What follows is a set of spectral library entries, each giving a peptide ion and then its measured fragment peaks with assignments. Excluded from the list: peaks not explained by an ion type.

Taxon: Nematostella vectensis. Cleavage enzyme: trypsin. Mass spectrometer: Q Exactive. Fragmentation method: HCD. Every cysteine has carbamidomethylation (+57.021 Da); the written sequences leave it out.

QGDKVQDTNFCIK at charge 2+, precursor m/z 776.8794
BEGIN PEAKS
120.0814,8 [immonium F]
129.1029,30 [y1-H2O]
130.0870,10 [y1-NH3]
133.0436,9 [immonium C(cam)]
147.1134,16 [y1]
168.0773,2 [b2-H2O]
244.1301,6 [internal DK]
260.1981,11 [y2]
283.1047,5 [b3-H2O]
284.0873,3 [b3-NH3]
301.1152,5 [b3]
411.2002,7 [b4-H2O]
412.1837,6 [b4-NH3]
420.2296,13 [y3]
429.2084,4 [b4]
500.2854,2 [a5]
510.2700,5 [b5-H2O]
511.2538,20 [b5-NH3]
528.2798,4 [b5]
558.7557,2 [b10-NH3^2]
567.2994,7 [y4]
626.8246,5 [y10^2]
639.3162,4 [b6-NH3]
656.3385,2 [b6]
681.3398,5 [y5]
684.3387,3 [y11^2]
712.8466,2 [y12^2]
753.3583,3 [b7-H2O]
754.3428,7 [b7-NH3]
767.8735,46 [parent-H2O^2]
768.3682,100 [parent-NH3^2]
771.3654,2 [b7]
782.3885,15 [y6]
897.4163,14 [y7]
969.4327,5 [b9-NH3]
1007.4742,3 [y8-H2O]
1008.4493,8 [y8-NH3]
1025.4763,22 [y8]
1115.5204,2 [b10-H2O]
1116.5012,6 [b10-NH3]
1124.5452,16 [y9]
1293.5529,2 [b11]
END PEAKS
Probability: 99%

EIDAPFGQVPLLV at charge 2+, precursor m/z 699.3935
BEGIN PEAKS
101.0717,19 [immonium Q]
102.0558,7 [a1]
118.0868,21 [y1]
120.0815,38 [immonium F]
215.1398,55 [a2]
225.1254,27 [b2-H2O]
231.1713,100 [y2]
310.2130,9 [internal VPL]
324.2291,61 [internal PLL]
340.1509,62 [b3-H2O]
358.1610,16 [b3]
411.1890,24 [b4-H2O]
429.1984,7 [b4]
430.2098,76 [internal PFGQ]
441.3084,83 [y4]
529.2782,67 [internal PFGQV]
540.3738,15 [y5]
626.3314,6 [internal PFGQVP]
858.4029,34 [b8]
939.4698,25 [b9-H2O]
957.4749,70 [b9]
969.5701,6 [y9]
1054.5132,6 [b10]
1167.5935,13 [b11]
END PEAKS
Probability: 99%

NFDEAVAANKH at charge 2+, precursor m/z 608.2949
BEGIN PEAKS
84.0452,3 [immonium E-H2O]
84.0815,18 [immonium K-NH3]
87.0561,8 [a1]
88.0402,9 [immonium D]
110.0719,20 [immonium H]
120.0813,41 [immonium F]
156.0772,48 [y1]
234.1243,100 [a2]
235.1082,28 [internal FD-CO]
242.1498,3 [internal AVA]
243.1470,17 [internal NK]
245.0955,3 [b2-NH3]
262.1193,43 [b2]
263.1016,17 [internal FD]
284.1724,7 [y2]
314.1820,3 [internal ANK]
316.1147,11 [internal DEA]
360.1204,4 [b3-NH3]
377.1458,15 [b3]
385.2200,4 [internal AANK]
392.1453,3 [internal FDE]
398.2183,8 [y3]
411.2169,3 [y8-H2O^2]
415.1828,3 [internal DEAV]
469.2513,14 [y4]
506.1901,8 [b4]
540.2914,31 [y5]
551.2673,4 [y10^2]
577.2263,11 [b5]
639.3617,17 [y6]
710.3934,20 [y7]
839.4317,13 [y8]
937.4476,4 [y9-NH3]
954.4667,38 [y9]
END PEAKS
Probability: 99%